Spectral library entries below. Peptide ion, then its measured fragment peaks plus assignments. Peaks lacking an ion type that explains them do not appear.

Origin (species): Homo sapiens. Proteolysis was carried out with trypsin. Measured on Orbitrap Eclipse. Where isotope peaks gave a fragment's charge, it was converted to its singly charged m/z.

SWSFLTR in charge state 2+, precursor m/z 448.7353
120.0802 ... 7.4 "imm(F)"
175.1183 ... 6.4 "y1+"
246.1228 ... 34.0 "a2+"
259.1379 ... 4.8 "y2-NH3+"
274.1176 ... 12.9 "b2+"
276.1669 ... 4.0 "y2+"
389.2486 ... 5.8 "y3+"
536.3167 ... 11.4 "y4+"
605.3364 ... 4.2 "y5-H2O+"
623.3483 ... 100.0 "y5+"
Confidence: near certain, 99%

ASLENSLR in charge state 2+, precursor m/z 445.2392
131.0810 ... 12.9 "a2+"
159.0758 ... 13.9 "b2+"
175.1182 ... 9.7 "y1+"
254.1491 ... 13.4 "b3-H2O+"
288.2028 ... 4.2 "y2+"
375.2341 ... 10.2 "y3+"
489.2762 ... 61.0 "y4+"
600.3077 ... 7.9 "y5-H2O+"
618.3176 ... 100.0 "y5+"
731.4008 ... 56.7 "y6+"
800.4199 ... 5.2 "y7-H2O+"
818.4308 ... 18.1 "y7+"
Confidence: near certain, 99%